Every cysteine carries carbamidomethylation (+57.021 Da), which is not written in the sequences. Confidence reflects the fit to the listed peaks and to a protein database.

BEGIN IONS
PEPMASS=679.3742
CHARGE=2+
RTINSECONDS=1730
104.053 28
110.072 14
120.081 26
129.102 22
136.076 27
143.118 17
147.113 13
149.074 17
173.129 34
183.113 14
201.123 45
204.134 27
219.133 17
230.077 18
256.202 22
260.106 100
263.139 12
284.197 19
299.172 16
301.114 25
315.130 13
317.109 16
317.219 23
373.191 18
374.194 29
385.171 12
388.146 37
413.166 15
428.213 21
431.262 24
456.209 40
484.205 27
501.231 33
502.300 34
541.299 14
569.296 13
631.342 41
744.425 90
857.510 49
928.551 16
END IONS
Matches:
* LSDNAIIEANLGK - 90%
Mass error: +6.6 ppm | Matched intensity: 61% | Bonds covered: 10 of 12 | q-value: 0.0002 | Cleavage: one end was not made by the enzyme | Order not fixed by the main ion series: L1-S2, D3-N4
Peak labels:
* 129.102 = y1-H2O
* 147.113 = y1
* 173.129 = a2
* 183.113 = b2-H2O
* 201.123 = b2
* 204.134 = y2
* 230.077 = int DN
* 299.172 = int NAI
* 301.114 = int DNA
* 315.130 = int EAN
* 317.109 = int SDN
* 317.219 = y3
* 388.146 = int SDNA
* 413.166 = b4-NH3
* 428.213 = int IEAN
* 431.262 = y4
* 484.205 = b5-NH3
* 501.231 = b5
* 502.300 = y5
* 631.342 = y6
* 744.425 = y7
* 857.510 = y8
* 928.551 = y9

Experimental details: Biological source: Saccharomyces cerevisiae. Sample details: material: affinity-purified protein complexes from cell lysate; medium: YPD rich medium; time: grown to OD600 1.0; extract: anti-FLAG or IgG bead affinity purification, on-bead trypsin digest. The enzyme used for digestion was trypsin. Instrument: Q Exactive HF, HCD.